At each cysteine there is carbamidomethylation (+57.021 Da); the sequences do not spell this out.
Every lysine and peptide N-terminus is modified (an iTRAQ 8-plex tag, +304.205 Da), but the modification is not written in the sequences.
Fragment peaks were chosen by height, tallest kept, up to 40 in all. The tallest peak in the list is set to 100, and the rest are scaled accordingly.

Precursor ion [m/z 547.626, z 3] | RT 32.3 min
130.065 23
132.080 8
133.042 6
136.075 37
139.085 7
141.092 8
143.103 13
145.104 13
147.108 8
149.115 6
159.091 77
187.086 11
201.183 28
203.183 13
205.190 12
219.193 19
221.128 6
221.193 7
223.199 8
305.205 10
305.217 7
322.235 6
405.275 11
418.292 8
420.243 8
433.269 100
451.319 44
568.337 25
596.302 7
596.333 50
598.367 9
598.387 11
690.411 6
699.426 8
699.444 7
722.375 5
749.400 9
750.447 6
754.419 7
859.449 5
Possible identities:
* QYWCTFK 99%
Calculated monoisotopic mass: 1639.8642 Da; Explained intensity: 59%; Bonds covered: 6 of 6; Protein: PH domain-containing protein (FERMT2, A0ABI7WSG6); Observed mass: 1639.856 Da; Residues the ladder does not order: none
Peak assignments:
133.042,immonium C(cam)
136.075,immonium Y
159.091,immonium W
405.275,a1
433.269,b1
451.319,y1
568.337,a2
596.302,y6-NH3++
596.333,b2
598.387,y2
699.426,y3
754.419,a3
859.449,y4

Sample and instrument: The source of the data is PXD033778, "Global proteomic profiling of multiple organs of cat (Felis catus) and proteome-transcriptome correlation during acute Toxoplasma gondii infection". Derived from Felis catus. Sample conditions: time: 7 days post-infection. Protease for the digest: trypsin. Instrument = TripleTOF 5600.